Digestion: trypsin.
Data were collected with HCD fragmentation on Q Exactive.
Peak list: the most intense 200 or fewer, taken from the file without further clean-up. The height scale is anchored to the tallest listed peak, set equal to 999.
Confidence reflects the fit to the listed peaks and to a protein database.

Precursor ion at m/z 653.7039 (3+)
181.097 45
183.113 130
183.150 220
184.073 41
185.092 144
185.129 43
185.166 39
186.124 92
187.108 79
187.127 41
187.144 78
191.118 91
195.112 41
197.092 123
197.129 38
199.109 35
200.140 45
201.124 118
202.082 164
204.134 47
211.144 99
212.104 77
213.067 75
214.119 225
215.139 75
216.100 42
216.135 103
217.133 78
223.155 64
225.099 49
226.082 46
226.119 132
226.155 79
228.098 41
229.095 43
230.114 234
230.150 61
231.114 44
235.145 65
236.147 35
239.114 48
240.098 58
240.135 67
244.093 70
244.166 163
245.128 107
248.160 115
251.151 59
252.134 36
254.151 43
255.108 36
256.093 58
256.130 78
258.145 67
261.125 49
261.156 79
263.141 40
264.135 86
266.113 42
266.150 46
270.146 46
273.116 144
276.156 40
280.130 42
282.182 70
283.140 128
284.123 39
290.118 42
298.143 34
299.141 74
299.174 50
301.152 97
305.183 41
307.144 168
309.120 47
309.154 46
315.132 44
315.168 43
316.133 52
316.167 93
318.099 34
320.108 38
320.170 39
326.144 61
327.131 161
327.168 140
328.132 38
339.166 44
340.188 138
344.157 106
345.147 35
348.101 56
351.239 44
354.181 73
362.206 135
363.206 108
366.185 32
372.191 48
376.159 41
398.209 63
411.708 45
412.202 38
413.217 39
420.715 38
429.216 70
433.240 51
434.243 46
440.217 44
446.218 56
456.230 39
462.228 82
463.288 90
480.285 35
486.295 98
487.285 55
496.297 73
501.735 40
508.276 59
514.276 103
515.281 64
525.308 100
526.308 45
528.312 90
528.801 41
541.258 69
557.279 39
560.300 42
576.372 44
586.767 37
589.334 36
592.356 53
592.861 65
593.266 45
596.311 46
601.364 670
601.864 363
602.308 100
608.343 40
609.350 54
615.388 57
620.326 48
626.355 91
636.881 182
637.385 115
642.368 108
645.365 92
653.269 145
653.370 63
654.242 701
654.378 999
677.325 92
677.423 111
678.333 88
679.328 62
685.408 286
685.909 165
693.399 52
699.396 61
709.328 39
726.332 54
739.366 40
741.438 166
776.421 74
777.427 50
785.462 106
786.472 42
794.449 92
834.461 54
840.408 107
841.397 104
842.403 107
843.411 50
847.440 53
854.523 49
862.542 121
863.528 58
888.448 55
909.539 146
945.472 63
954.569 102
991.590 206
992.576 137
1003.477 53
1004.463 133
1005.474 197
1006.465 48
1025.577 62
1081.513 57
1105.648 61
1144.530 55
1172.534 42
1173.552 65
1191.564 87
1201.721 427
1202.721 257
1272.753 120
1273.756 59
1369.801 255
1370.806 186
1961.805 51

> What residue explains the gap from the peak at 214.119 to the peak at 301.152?
Peak-to-peak difference 87.033; matches serine (S), residue mass 87.032.

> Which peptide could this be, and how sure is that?
VNSAAFPAPIEK(+57.02)TISKTK (confidence 0.90)

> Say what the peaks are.
186.124 a2
197.092 b2-NH3
212.104 internal-SAA-H2O
214.119 b2
230.114 internal-SAA
230.150 y2-H2O
231.114 internal-SAA iso1
248.160 y2
266.150 internal-PAP
282.182 internal-API
283.140 b3-H2O
284.123 b3-NH3
301.152 b3
316.167 internal-AFP
340.188 internal-PIE
344.157 internal-NSAA
354.181 b4-H2O
372.191 b4
413.217 internal-FPAP
463.288 y4
487.285 y8-H2O^2
496.297 y8^2
508.276 internal-PAPIE
525.308 internal-PIEK(+57.02)
526.308 internal-PIEK(+57.02) iso1
576.372 y5
592.356 y10-H2O^2
592.861 y10-H2O^2 iso1
601.364 y10^2
601.864 y10^2 iso1
626.355 internal-PIEK(+57.02)T
636.881 y11^2
637.385 y11^2 iso1
677.423 y6
685.408 y12^2
685.909 y12^2 iso1
693.399 internal-PAPIEK(+57.02)
785.462 y14-H2O^2
794.449 y14^2
862.542 y7
991.590 y8
1201.721 y10
1202.721 y10 iso1
1272.753 y11
1273.756 y11 iso1
1369.801 y12
1370.806 y12 iso1

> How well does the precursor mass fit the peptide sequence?
The calculated m/z equals 653.7018; accordingly, the error equals +3.2 ppm.